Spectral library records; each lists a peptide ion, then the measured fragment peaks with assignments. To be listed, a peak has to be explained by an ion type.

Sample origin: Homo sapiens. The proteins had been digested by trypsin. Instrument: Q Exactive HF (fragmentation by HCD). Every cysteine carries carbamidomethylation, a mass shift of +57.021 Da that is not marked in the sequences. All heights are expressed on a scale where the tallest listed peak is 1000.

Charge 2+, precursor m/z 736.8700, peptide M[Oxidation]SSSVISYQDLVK
BEGIN PEAKS
[129.102,278] (y1-H2O),
[130.086,159] (y1-NH3),
[136.076,467] (immonium Y),
[147.113,357] (y1),
[171.076,165] (b2-CH4SO),
[173.129,88] (internal-IS-CO),
[201.123,242] (internal-IS),
[207.080,316] (a2),
[217.064,140] (b2-H2O),
[229.119,116] (internal-DL),
[235.075,1000] (b2),
[244.093,195] (internal-QD),
[246.181,117] (y2),
[258.108,135] (b3-CH4SO),
[304.095,173] (b3-H2O),
[322.106,140] (b3),
[357.179,79] (internal-QDL),
[359.266,103] (y3),
[391.129,232] (b4-H2O),
[407.157,108] (internal-YQD),
[409.139,98] (b4),
[474.293,135] (y4),
[490.194,141] (b5-H2O),
[494.188,184] (internal-SYQD),
[602.350,104] (y5),
[765.415,260] (y6),
[852.445,633] (y7),
[965.530,708] (y8),
[1064.597,200] (y9),
[1151.628,252] (y10),
[1238.659,186] (y11),
[1325.700,109] (y12)
END PEAKS
Conf.: 99%